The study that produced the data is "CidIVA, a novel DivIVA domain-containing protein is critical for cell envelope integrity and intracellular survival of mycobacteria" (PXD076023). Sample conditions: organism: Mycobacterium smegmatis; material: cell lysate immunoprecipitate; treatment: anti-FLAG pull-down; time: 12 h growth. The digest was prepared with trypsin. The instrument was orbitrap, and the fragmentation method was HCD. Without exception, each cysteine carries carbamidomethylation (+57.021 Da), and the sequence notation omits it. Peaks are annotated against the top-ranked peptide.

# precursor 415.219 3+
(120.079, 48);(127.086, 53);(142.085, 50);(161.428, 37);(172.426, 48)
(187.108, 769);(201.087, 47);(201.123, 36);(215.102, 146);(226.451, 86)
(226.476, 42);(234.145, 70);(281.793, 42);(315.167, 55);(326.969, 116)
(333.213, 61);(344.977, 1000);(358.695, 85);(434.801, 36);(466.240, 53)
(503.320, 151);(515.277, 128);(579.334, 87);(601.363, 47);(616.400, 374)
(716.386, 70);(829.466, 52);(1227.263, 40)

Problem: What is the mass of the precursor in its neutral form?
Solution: 1242.635 Da, the result of (m/z minus 1.00728) times 3.

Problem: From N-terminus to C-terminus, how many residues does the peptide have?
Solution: A total of 10 residues.

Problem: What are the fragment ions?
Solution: 187.108 a2, 215.102 b2, 515.277 y8^2+, 358.695 y5^2+, 716.386 y5, 466.240 y3, 829.466 y6

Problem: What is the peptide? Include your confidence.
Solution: DVAELHLYQR (very strong, 99%)

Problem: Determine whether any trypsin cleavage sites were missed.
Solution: Missed sites: 0.

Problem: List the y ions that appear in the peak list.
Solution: y3, y5, y6 and y8.